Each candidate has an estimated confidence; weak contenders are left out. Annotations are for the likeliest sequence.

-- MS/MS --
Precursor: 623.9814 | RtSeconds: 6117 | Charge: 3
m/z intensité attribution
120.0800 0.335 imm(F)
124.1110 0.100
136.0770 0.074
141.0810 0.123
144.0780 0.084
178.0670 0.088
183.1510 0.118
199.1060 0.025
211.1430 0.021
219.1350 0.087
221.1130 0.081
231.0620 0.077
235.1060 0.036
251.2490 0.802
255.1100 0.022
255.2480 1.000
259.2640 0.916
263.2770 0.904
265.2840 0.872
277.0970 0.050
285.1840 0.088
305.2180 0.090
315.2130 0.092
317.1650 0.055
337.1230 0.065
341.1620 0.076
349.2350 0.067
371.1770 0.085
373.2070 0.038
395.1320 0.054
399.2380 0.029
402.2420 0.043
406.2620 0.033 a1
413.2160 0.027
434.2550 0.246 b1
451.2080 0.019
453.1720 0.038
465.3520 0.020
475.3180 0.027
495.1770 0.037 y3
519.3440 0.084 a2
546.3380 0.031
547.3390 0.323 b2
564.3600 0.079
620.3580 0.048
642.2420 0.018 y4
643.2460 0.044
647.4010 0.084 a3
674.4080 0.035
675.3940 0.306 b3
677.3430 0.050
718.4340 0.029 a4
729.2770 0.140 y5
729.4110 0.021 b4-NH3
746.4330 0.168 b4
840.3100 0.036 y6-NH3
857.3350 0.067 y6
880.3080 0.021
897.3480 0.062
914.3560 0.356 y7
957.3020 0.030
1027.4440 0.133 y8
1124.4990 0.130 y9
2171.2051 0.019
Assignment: [TMTpro]-ELQAPLGQSFC[Carbamidomethyl]C[Carbamidomethyl]R
Estimated probability: 99%
Chemical formula: C73[13C]7H129N21[15N]2O24S2
Monoisotopic mass: 1868.9198 Da
Mass error: +1.4 ppm
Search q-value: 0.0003
Precursor neutral mass: 1868.922 Da
Order not shown by the fragments: C11-R13

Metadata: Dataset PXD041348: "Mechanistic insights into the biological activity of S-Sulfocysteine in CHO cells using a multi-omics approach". The sample comes from Cricetulus griseus. Recorded for this sample: run type: fraction series; strain: CHO-K1 GS; material: cells; extract: tryptic peptides, high pH reversed-phase fraction; fraction: fraction 3. The sample was digested using trypsin. The spectra were recorded on timsTOF Pro.